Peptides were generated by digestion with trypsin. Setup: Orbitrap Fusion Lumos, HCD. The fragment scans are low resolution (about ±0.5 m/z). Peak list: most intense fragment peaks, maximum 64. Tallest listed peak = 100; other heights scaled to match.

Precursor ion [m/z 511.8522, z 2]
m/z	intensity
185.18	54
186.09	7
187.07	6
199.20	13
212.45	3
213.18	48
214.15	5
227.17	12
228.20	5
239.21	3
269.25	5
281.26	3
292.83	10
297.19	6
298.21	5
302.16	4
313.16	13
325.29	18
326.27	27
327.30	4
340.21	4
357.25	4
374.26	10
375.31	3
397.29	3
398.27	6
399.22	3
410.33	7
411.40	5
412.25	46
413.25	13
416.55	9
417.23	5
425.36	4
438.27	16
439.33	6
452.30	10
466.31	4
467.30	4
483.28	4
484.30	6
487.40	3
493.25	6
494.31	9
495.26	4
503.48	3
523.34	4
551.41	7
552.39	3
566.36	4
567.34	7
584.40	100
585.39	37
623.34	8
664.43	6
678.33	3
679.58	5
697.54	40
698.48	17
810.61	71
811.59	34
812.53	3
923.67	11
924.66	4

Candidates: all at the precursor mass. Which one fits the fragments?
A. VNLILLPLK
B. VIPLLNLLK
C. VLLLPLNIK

Result: C, VLLLPLNIK.

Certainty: very strong
Assignments: a2 at 185.18 | b2 at 213.18 | y5^2 at 292.83 | b3 at 326.27 | y3-NH3 at 357.25 | y3 at 374.26 | y3 M+1 at 375.31 | y4 at 487.40 | y5-H2O at 566.36 | y5-NH3 at 567.34 | y5 at 584.40 | y5 M+1 at 585.39 | y6 at 697.54 | y6 M+1 at 698.48 | y7 at 810.61 | y7 M+1 at 811.59 | y8 at 923.67 | y8 M+1 at 924.66